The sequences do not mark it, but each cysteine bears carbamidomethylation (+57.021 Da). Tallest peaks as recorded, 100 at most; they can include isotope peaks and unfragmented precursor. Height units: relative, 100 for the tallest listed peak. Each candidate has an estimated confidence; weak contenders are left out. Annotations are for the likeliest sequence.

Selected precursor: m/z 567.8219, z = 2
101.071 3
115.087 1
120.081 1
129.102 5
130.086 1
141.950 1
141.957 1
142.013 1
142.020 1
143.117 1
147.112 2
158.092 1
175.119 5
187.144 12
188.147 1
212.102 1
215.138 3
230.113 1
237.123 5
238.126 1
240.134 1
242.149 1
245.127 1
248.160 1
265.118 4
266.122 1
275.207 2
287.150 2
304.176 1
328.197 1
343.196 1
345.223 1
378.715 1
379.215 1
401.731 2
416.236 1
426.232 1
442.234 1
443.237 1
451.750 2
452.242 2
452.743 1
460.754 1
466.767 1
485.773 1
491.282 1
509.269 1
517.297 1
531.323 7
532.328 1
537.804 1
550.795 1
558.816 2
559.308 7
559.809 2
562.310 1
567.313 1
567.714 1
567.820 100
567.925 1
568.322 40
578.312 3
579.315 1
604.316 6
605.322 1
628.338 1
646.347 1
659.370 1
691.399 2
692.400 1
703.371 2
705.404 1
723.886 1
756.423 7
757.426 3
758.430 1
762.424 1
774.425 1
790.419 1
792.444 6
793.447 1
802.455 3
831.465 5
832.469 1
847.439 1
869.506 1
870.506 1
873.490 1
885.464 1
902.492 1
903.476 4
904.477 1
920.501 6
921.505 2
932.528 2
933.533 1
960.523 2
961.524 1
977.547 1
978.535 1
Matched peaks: 567.82 -> p++, 568.32 -> p++ 13C, 531.32 -> y5, 559.31 -> p-NH3++, 604.32 -> b5, 831.47 -> y8, 175.12 -> y1, 287.15 -> b2-NH3, 559.81 -> p-NH3++ 13C, 960.52 -> b9, 932.53 -> a9, 703.37 -> y7, 558.82 -> p-H2O++, 832.47 -> y8 13C, 532.33 -> y5 13C, 304.18 -> b2, 120.08 -> Imm-F, 847.44 -> b8, 416.24 -> y8++, 605.32 -> b5 13C, 485.77 -> y9-NH3++, 328.20 -> y3-NH3, 790.42 -> b7, 628.34 -> y6-H2O, 158.09 -> y1-NH3, 933.53 -> a9 13C, 961.52 -> b9 13C, 762.42 -> a7, 646.35 -> y6, 345.22 -> y3
Sequence: FRKGDSVGLR
Confidence: 0.99
Calculated mass: 1133.6305 Da
Precursor error: -1.1 ppm
Explained intensity: 64%
Backbone bonds with an ion: 7 of 9
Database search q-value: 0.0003
Taxon: Homo sapiens
Measured neutral mass: 1133.629 Da

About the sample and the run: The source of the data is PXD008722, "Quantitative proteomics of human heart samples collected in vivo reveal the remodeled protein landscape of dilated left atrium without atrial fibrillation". The sample is from Homo sapiens. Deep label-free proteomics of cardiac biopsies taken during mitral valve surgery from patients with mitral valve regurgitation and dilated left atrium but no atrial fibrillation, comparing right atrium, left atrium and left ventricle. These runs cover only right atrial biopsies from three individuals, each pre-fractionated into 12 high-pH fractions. Conditions of this sample: material: right atrium biopsy; clinical group: mitral valve regurgitation; fraction: 12. Protease for the digest: trypsin. Acquired on Q Exactive with HCD.